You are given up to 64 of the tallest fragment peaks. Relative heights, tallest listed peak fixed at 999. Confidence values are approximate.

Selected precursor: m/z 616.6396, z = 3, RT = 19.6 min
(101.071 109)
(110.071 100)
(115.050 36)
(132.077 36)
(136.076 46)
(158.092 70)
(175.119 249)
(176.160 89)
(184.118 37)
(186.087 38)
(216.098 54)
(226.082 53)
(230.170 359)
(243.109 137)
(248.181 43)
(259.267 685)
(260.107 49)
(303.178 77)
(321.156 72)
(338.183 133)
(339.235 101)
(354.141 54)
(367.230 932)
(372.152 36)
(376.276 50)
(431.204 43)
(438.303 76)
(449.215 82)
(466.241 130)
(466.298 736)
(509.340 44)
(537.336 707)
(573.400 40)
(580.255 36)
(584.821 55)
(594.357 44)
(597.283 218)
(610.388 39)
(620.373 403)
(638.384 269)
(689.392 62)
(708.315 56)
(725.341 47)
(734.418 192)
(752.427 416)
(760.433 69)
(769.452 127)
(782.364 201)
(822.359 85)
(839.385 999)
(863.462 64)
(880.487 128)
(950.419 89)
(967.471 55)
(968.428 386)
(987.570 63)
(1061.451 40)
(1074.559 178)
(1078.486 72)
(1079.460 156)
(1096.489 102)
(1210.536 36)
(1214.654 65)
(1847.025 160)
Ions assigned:
175.119 → y1
338.183 → y2
466.241 → y3
597.283 → y4
725.341 → y5
782.364 → y6
839.385 → y7
968.428 → y8
1096.489 → y9
1210.536 → y10
367.230 → b1
184.118 → b1++
466.298 → b2
537.336 → b3
638.384 → b4
752.427 → b5
880.487 → b6
158.092 → y1-NH3
321.156 → y2-NH3
449.215 → y3-NH3
580.255 → y4-NH3
708.315 → y5-NH3
822.359 → y7-NH3
950.419 → y8-H2O
1078.486 → y9-H2O
1079.460 → y9-NH3
620.373 → b4-H2O
734.418 → b5-H2O
863.462 → b6-NH3
339.235 → a1
438.303 → a2
509.340 → a3
610.388 → a4
115.050 → internal GG
186.087 → internal GQ
216.098 → internal TN
243.109 → internal NQ
260.107 → internal QM
354.141 → internal NQE-H2O
372.152 → internal NQE
101.071 → immonium Q
110.071 → immonium H
136.076 → immonium Y
230.170 → tag ion
ID: [+229.1629]-HVATNQEGGQMQYR 99%
Modified residues: a TMT 6/10/11-plex tag on the N-terminus
Precursor mass error: +1.2 ppm
Share of listed intensity explained: 80%
Bond coverage: 13 of 13
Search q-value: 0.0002
Neutral mass: 1846.897 Da
Stretches of unproven order: none

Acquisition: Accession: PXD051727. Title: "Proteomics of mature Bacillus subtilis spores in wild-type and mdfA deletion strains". Sample organism: Bacillus subtilis PY79. Sample details: strain: PY79; material: mature spores; extract: high pH reversed-phase peptide fraction; fraction: 2. The peptides result from digestion with trypsin. The peptides were measured on Orbitrap Fusion.